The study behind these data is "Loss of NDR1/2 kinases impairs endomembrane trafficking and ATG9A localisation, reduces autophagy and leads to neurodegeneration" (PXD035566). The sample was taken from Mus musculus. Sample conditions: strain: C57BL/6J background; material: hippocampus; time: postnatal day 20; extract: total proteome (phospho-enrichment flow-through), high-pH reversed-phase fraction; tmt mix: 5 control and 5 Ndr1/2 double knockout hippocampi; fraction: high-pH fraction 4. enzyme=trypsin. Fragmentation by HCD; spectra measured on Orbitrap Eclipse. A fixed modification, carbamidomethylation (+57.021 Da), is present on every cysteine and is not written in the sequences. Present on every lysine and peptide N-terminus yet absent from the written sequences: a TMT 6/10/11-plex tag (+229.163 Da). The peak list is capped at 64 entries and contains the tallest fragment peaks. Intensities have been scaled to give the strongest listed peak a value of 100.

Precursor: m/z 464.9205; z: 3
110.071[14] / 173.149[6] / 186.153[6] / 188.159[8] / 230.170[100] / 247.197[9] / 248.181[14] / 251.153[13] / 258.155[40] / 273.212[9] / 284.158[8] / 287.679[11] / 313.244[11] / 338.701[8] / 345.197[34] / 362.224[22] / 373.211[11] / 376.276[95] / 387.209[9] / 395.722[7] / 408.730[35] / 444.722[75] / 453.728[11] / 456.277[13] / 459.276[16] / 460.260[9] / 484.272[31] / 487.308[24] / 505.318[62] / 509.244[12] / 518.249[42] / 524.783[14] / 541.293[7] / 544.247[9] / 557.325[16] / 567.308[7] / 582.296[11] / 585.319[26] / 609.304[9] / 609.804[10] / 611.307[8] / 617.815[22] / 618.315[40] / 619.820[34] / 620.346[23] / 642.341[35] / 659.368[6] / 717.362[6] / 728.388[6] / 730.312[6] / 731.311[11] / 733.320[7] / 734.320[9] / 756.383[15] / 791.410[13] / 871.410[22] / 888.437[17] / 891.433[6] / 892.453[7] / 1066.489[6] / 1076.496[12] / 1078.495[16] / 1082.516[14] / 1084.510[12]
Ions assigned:
230.17  intact tag
376.28  y1
444.72  b6++
505.32  y2
258.16  internal-RT
642.34  b4-NH3
345.20  b1
484.27  b2-NH3
585.32  b3-NH3
487.31  y2-H2O
620.35  y3
871.41  b6-NH3
888.44  b6
756.38  b5-NH3
524.78  y7++
251.15  b2++
791.41  y5
509.24  b7++
387.21  b5++
892.45  y6
659.37  b4
717.36  y4-NH3
Possible identities:
- DRTGNDEK	very high, 99%
PTMs: only the fixed ones
Chemical formula: C51[13C]8H99N15[15N]2O21
Source protein: Microtubule-associated protein tau (Mapt, P10637)
Taxon: Mus musculus
Order not fixed by the main ion series: none